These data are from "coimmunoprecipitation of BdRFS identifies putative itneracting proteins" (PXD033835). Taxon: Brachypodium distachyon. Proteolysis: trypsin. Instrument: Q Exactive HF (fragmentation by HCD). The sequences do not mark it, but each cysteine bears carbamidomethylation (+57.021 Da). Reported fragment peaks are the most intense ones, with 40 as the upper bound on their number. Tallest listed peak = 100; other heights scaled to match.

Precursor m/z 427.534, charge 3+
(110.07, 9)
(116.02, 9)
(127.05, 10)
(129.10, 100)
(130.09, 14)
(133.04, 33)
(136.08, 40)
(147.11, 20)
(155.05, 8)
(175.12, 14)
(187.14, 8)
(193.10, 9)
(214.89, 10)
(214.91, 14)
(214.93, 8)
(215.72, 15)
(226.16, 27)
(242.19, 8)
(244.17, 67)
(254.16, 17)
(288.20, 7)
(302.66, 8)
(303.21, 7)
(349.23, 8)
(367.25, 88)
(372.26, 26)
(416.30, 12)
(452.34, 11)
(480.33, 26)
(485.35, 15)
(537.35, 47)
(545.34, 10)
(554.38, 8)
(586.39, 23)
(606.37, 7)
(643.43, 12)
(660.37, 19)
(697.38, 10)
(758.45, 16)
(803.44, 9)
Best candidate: NGNDGYDEIRK, probability 0.99
Mods: none; Theoretical neutral mass: 1279.5793 Da; Explained intensity: 28%; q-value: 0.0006; Source protein: transketolase (LOC100837200, I1H1V5); Position in protein: 296-306
Labelled peaks: y(1)+ = 147.11 | y(2)+ = 303.21 | y(3)+ = 416.30 | y(4)+ = 545.34 | y(5)+ = 660.37 | y(1)-H2O+ = 129.10 | y(1)-NH3+ = 130.09 | b(2)-NH3+ = 155.05 | imm(Y) = 136.08